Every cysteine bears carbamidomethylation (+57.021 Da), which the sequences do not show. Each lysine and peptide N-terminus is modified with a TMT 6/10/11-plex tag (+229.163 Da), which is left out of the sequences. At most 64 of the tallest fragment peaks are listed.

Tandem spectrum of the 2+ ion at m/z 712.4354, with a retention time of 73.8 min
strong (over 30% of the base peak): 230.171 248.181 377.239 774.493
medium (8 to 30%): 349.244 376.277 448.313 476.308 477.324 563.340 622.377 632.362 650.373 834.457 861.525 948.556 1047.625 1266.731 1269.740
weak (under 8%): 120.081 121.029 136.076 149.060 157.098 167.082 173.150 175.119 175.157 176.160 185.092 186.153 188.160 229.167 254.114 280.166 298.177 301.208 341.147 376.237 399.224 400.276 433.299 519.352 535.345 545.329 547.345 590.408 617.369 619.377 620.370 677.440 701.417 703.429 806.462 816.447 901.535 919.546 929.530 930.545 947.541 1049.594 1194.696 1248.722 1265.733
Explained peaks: 376.277 = y1; 477.324 = y2; 590.408 = y3; 677.440 = y4; 774.493 = y5; 861.525 = y6; 948.556 = y7; 1047.625 = y8; 377.239 = b1; 476.308 = b2; 563.340 = b3; 650.373 = b4; 834.457 = b6; 947.541 = b7; 930.545 = y7-H2O; 545.329 = b3-H2O; 632.362 = b4-H2O; 816.447 = b6-H2O; 929.530 = b7-H2O; 349.244 = a1; 448.313 = a2; 535.345 = a3; 622.377 = a4; 806.462 = a6; 919.546 = a7; 703.429 = p-H2O²⁺; 157.098 = int. SP-CO; 167.082 = int. SP-H2O; 185.092 = int. SP; 280.166 = int. PSI-H2O; 298.177 = int. PSI; 399.224 = int. PSIT; 120.081 = immonium F; 230.171 = cleaved tag
Possible peptides:
#1 FVSSPSITK (99%)
Calculated monoisotopic mass: 1422.8488 Da | Mass error: +5.2 ppm | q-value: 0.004 | Source protein: Contactin-1 (Cntn1, P12960) | Location: 212-220 | Species: Mus musculus | Measured neutral mass: 1422.856 Da | Cleavage: one end was not made by the enzyme | Stretches of unproven order: none

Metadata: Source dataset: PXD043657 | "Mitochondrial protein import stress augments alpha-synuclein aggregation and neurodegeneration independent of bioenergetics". This one is from Mus musculus. The protease here was trypsin. Data were collected on Orbitrap Fusion Lumos.